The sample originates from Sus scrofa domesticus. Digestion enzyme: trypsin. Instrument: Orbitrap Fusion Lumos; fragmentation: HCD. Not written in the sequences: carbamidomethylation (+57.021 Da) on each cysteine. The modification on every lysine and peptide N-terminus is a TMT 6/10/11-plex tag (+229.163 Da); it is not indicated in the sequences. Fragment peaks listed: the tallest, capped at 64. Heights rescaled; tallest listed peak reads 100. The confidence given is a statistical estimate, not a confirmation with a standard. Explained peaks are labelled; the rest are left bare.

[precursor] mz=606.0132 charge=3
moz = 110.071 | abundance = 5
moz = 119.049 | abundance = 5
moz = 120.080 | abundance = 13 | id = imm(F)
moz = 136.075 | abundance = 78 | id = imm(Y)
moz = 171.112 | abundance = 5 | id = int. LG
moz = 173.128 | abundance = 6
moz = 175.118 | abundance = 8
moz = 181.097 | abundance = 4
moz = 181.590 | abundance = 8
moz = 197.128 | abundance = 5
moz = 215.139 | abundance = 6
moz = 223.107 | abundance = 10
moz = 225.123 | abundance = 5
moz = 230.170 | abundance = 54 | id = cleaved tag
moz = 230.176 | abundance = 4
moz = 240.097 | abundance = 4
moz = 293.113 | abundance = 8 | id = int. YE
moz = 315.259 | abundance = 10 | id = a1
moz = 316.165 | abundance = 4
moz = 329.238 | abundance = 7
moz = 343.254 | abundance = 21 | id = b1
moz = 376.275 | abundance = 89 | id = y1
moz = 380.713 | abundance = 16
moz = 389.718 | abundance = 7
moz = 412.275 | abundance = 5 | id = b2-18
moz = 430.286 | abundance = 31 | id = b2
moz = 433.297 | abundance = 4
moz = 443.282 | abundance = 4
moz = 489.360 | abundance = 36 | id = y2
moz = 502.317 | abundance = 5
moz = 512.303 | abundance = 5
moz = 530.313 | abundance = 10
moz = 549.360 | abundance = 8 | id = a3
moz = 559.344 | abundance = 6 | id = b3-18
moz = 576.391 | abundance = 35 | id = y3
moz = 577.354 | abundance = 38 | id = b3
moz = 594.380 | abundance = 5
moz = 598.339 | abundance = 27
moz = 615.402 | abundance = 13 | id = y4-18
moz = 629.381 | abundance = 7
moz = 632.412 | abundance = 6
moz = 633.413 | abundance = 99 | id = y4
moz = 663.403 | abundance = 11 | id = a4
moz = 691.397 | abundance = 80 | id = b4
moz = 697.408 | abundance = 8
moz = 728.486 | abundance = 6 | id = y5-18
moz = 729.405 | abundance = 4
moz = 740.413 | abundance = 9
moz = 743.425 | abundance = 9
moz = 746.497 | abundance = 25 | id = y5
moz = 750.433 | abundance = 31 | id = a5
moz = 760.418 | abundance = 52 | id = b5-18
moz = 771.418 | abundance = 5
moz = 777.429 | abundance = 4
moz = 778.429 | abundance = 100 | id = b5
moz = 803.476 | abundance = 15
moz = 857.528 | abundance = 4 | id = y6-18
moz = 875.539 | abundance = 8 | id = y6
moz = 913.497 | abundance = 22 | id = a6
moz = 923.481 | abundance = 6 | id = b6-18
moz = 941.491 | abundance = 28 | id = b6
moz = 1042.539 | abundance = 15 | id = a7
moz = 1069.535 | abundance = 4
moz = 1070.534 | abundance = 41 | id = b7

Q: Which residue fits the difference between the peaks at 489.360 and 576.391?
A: That is a gap of 87.031, so it matches serine (S) (residue mass 87.032).

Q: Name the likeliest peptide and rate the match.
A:
#1 ISFNSYELGSLK (99%)

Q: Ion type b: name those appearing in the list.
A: b1, b2, b3, b4, b5, b6 and b7.

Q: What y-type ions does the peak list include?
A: y1, y2, y3, y4, y5 and y6.

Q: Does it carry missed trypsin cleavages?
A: Missed sites: 0.